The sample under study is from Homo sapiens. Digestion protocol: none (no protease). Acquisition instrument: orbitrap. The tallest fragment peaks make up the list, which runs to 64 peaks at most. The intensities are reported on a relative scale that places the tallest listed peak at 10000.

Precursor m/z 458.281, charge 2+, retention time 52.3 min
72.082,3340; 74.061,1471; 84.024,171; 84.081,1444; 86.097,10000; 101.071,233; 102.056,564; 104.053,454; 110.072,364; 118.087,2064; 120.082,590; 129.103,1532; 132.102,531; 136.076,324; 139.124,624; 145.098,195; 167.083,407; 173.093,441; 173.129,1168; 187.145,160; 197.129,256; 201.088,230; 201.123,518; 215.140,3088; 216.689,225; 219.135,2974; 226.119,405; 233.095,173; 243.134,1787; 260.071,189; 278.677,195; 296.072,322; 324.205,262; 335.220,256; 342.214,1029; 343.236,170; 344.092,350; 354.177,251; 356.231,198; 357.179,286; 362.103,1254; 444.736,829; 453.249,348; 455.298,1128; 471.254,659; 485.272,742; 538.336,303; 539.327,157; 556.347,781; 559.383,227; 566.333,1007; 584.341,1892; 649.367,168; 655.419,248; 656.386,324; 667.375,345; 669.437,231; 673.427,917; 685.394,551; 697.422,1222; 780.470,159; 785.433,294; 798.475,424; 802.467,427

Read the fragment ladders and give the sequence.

The precursor's neutral mass is 914.547 Da, given m/z 458.281 and charge 2+.

y series, C-terminal residue first, counted from water plus a proton (19.018):
y1 118.087: +99.069 = V
y2 219.135: +101.048 = T
y? 559.383: +340.248 = an unread stretch
y? 673.427: +114.044 = N
y? 802.467: +129.040 = E
From the last y ion to the whole peptide (MH+): 113.09 = L/I

Here is the b series, read from the N-terminus and starting from a proton (1.007):
b2 243.134: +242.127 = a gap that could be E + L/I, or K + N
b3 357.179: +114.045 = N
b4 485.272: +128.093 = K
b5 584.341: +99.069 = V
b6 697.422: +113.081 = L/I
b7 798.475: +101.053 = T
The whole peptide (MH+ - H2O) lies 99.07 above the last b ion, matching V

Match: LENKVITV, calculated mass 914.544 Da. Note that the steps do not separate L from I.

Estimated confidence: almost certain, 99%
Annotated peaks: 118.09 y1; 219.14 y2; 559.38 y5; 673.43 y6; 802.47 y7; 243.13 b2; 357.18 b3; 485.27 b4; 584.34 b5; 697.42 b6; 798.48 b7; 201.12 y2-H2O; 655.42 y6-H2O; 785.43 y7-NH3; 566.33 b5-H2O; 780.47 b7-H2O; 215.14 a2; 556.35 a5; 342.21 int. NKV; 455.30 int. NKVI; 471.25 int. ENKV; 72.08 imm. V; 74.06 imm. T; 84.08 imm. K-NH3; 86.10 imm. L/I; 102.06 imm. E